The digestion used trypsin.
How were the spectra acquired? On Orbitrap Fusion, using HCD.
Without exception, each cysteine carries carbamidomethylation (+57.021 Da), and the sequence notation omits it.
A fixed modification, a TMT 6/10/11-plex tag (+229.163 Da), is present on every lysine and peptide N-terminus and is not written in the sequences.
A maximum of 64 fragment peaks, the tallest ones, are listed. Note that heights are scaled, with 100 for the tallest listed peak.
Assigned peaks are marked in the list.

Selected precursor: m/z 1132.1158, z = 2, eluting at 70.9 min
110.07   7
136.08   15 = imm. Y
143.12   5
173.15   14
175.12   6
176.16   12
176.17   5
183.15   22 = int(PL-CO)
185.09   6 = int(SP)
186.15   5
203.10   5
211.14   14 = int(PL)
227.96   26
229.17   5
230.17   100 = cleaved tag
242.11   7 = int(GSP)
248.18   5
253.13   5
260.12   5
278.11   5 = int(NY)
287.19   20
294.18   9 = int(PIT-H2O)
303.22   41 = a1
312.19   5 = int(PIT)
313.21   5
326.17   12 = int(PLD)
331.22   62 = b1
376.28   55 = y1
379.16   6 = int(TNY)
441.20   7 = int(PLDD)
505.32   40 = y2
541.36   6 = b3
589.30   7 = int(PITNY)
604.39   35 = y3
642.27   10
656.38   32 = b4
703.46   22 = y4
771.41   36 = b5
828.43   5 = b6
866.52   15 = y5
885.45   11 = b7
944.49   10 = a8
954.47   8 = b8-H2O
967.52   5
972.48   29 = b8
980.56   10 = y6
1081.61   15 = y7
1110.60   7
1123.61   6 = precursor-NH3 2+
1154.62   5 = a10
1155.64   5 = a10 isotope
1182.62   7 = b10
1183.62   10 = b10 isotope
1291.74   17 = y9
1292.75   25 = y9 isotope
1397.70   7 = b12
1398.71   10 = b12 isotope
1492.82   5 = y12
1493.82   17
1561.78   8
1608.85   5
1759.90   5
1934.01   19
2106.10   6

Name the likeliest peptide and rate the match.
TPLDDGGSPITNYVVEK 99%

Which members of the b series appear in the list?
b1, b3, b4, b5, b6, b7, b8, b10 and b12.

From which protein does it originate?
Bent, isoform F (bt, D1YSG0), residues 6973 to 6989.